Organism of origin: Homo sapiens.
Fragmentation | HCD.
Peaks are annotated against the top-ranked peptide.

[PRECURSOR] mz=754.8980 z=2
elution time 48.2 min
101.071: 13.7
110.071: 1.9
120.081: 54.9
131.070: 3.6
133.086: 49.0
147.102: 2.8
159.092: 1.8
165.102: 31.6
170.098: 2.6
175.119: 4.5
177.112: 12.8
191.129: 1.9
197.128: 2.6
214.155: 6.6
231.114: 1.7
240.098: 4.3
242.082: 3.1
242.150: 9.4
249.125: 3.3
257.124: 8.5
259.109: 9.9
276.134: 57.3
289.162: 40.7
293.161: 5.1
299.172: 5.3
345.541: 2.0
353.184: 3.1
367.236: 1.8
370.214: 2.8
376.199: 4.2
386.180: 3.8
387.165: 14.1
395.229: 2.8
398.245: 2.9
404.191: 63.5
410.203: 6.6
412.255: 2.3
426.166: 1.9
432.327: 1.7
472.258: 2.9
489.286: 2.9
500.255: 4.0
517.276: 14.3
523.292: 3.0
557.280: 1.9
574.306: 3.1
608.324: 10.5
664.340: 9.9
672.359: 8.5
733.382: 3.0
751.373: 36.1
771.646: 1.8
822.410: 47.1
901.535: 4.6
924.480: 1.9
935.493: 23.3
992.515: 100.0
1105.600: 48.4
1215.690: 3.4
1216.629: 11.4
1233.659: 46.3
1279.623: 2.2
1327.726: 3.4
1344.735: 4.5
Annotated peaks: {"175.119": "y1 +R", "289.162": "y3 +GG", "664.340": "y6 +FLN(+0.98)", "751.373": "y7 +S", "822.410": "y8 +A", "935.493": "y9 +L", "1233.659": "y12 +QLG", "276.134": "b2 +FQ", "404.191": "b3 +Q", "517.276": "b4 +L", "992.515": "b9", "1105.600": "b10 +L", "1216.629": "y12-NH3", "608.324": "y12-H2O++", "672.359": "y13-H2O++", "259.109": "b2-NH3", "386.180": "b3-H2O", "387.165": "b3-NH3", "500.255": "b4-NH3", "376.199": "a3", "214.155": "int(QL-CO)", "242.150": "int(QL)", "257.124": "int(QQ)", "299.172": "int(QLG)", "412.255": "int(QLGL)", "101.071": "Q immonium", "120.081": "F immonium"}
Possible peptides:
- FQQLGLASFLN(+0.98)GGR	confident, 99%
Modifications: deamidation on N11
Molecular formula: C68H105N19O20
Precursor mass error: +2.1 ppm
Intensity explained: 77%
Cleavages seen: 11 of 13
Protein match: Thyroglobulin (TG, P01266)
Residues: 501-514
Measured neutral mass: 1507.781 Da